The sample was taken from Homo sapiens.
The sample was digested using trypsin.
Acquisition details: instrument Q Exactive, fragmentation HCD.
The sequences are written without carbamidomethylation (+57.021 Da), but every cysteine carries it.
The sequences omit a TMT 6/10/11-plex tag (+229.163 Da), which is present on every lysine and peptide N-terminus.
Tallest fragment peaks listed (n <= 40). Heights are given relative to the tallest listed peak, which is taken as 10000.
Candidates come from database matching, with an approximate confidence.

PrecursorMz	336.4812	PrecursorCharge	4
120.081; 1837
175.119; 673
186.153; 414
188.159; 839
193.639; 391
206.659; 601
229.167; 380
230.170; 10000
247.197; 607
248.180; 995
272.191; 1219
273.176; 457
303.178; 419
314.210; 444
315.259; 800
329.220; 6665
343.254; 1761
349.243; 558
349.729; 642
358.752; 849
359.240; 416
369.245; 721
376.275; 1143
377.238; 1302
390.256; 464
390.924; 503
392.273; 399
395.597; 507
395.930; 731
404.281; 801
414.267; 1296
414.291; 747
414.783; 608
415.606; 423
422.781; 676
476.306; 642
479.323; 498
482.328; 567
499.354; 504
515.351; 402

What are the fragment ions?
376.275: y1+; 358.752: y4++; 422.781: y5++; 479.323: y6++; 193.639: b1++; 499.354: b2+; 314.210: b3++; 349.729: b4++; 515.351: y2-NH3+; 414.267: y5-NH3++; 482.328: b2-NH3+; 230.170: cleaved tag

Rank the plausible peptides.
RLQALRK
Confidence: 0.95

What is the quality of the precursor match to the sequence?
The calculated m/z is 336.4816, so the error is -1.3 ppm.

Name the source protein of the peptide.
Thioredoxin domain-containing protein 9 (TXNDC9, O14530), residues 51 to 57; number of other genes with the same peptide: 2.

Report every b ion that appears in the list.
b1, b2, b3 and b4.

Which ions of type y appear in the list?
y1, y4, y5 and y6.